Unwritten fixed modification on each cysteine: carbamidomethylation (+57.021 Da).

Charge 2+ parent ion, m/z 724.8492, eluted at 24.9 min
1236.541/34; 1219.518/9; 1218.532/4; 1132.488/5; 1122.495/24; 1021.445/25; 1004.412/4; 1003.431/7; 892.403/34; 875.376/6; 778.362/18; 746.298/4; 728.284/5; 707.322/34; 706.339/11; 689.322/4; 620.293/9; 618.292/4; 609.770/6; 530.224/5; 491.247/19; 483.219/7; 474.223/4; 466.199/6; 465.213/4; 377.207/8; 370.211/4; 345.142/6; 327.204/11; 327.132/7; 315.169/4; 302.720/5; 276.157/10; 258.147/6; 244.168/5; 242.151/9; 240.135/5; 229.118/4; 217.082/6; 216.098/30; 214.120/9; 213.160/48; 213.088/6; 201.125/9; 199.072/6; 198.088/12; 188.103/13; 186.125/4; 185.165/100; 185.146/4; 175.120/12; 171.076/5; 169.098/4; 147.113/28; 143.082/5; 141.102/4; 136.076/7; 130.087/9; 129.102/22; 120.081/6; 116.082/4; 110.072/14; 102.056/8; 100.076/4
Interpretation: LVNTENASENTEK
Conf.: 0.99
Mods: none
Calculated mass: 1447.6791 Da
Error: +3.3 ppm
From protein: UBX domain-containing protein 4 (ubxn-4, P34631)
Location: 256-268
Protein's organism: Caenorhabditis elegans
Neutral mass: 1447.684 Da
Stretches of unproven order: L1-V2
Assignments: a2+ at 185.165; b2+ at 213.160; y8+ at 892.403; y6+ at 707.322; y11+ at 1236.541; internal-NT at 216.098; y1+ at 147.113; y9+ at 1021.445; y10+ at 1122.495; y1-H2O+ at 129.102; y4+ at 491.247; y7+ at 778.362; internal-NT-CO at 188.103; internal-NT-H2O at 198.088; b3+ at 327.204; y2+ at 276.157; internal-VN at 214.120; y11-NH3+ at 1219.518; y1-NH3+ at 130.087; y5+ at 620.293; imm. E at 102.056; y3+ at 377.207; internal-NTE-H2O at 327.132; y9-H2O+ at 1003.431; internal-SE at 217.082; y11-H2O++ at 609.770; internal-NTE at 345.142; internal-SE-H2O at 199.072; y2-H2O+ at 258.147; y8-NH3+ at 875.376; y6-H2O+ at 689.322; y4-NH3+ at 474.223; internal-VNT at 315.169; y11-H2O+ at 1218.532; y9-NH3+ at 1004.412; internal-VN-CO at 186.125

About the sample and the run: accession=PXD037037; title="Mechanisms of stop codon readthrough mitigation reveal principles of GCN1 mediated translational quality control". The study covers Caenorhabditis elegans and Homo sapiens. Proteins were cut into peptides with trypsin. The fragmentation method was HCD, and the measurements were made on Q Exactive HF.